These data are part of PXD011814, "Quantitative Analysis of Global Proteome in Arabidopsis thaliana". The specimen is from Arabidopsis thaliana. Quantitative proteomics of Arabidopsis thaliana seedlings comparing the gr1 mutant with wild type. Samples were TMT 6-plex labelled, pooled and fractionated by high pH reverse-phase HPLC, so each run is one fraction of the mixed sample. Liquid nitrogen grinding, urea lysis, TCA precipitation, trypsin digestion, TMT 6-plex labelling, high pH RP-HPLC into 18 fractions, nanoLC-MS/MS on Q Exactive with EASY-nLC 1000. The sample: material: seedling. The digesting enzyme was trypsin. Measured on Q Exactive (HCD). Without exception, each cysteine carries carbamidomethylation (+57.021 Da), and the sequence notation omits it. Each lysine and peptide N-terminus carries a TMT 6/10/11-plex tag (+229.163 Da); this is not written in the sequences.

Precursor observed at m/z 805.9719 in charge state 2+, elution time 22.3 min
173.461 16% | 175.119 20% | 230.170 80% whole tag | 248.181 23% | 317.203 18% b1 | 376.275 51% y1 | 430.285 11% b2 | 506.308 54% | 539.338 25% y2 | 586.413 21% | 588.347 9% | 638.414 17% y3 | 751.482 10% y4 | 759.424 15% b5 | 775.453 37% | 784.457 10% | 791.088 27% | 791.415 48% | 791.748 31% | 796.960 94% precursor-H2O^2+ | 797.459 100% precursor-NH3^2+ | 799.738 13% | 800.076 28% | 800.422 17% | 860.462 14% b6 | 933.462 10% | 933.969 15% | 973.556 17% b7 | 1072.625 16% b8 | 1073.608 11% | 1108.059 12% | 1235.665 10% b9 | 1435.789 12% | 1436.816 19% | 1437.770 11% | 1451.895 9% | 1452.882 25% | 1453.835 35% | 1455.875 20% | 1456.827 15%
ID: SLSNQTIVYK
Posterior probability: 0.90
Modified residues: only the fixed ones
Calculated monoisotopic mass: 1609.9445 Da
Precursor error: -9.5 ppm
Explained intensity: 47%
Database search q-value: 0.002
Observed mass: 1609.929 Da
Peptide ends: one end was not made by the enzyme